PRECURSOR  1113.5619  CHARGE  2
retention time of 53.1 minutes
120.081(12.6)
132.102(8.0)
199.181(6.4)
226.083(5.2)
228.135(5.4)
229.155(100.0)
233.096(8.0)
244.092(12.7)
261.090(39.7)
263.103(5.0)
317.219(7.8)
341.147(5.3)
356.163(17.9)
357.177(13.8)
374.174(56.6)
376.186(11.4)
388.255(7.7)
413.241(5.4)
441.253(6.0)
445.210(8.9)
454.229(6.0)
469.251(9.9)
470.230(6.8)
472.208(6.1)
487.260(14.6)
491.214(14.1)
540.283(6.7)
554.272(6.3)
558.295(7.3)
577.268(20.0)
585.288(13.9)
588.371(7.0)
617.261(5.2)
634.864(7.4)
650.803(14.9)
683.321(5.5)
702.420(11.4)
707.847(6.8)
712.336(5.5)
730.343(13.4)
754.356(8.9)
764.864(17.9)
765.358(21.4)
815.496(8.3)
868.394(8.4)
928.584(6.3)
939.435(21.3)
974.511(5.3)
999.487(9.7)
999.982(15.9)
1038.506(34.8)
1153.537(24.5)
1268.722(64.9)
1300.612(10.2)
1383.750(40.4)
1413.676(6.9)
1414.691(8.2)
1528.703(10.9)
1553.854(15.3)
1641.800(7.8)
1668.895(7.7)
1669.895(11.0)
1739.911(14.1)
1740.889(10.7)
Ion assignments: 132.102: y1, 229.155: y2, 554.272: b5, 683.321: b6, 754.356: b7, 868.394: b8, 939.435: b9, 1038.506: b10, 1153.537: b11, 577.268: b11 2+, 1300.612: b12, 650.803: b12 2+, 1413.676: b13, 1528.703: b14, 764.864: b14 2+, 1641.800: b15, 999.487: b18 2+, 454.229: y4-H2O, 974.511: b10-CH4SO, 341.147: internal NEP, 357.177: internal LNE, 376.186: internal DFL, 491.214: internal DFLD, 120.081: F immonium, 999.982: b18 2+ iso1, 1414.691: b13 iso1
Call: VVHAM[Oxidation]EANAVDFLDLLNEPL (almost certain, 99%)
Modifications: oxidation on M5
Molecular formula: C99H156N24O32S
Monoisotopic mass: 2225.1038 Da
Share of listed intensity explained: 44%
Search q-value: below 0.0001
Protein match: MotA/TolQ/ExbB proton channel (Celly_2039, F0RDV0)
Residues: 211-230
Organism: Cellulophaga lytica
Measured neutral mass: 2225.109 Da
Order not fixed by the main ion series: V1-M5, L16-E18

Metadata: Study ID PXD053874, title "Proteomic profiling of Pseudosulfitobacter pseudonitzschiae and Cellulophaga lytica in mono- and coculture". The study covers Cellulophaga lytica and Pseudosulfitobacter pseudonitzschiae. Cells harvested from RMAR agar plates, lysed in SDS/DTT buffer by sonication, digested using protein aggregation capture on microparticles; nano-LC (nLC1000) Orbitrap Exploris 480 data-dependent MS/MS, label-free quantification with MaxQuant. Conditions of this sample: material: cells from agar colonies; medium: RMAR agar (1.2% agar). Peptides were generated by digestion with trypsin. Mass spectrometer Orbitrap Exploris 480, fragmentation HCD.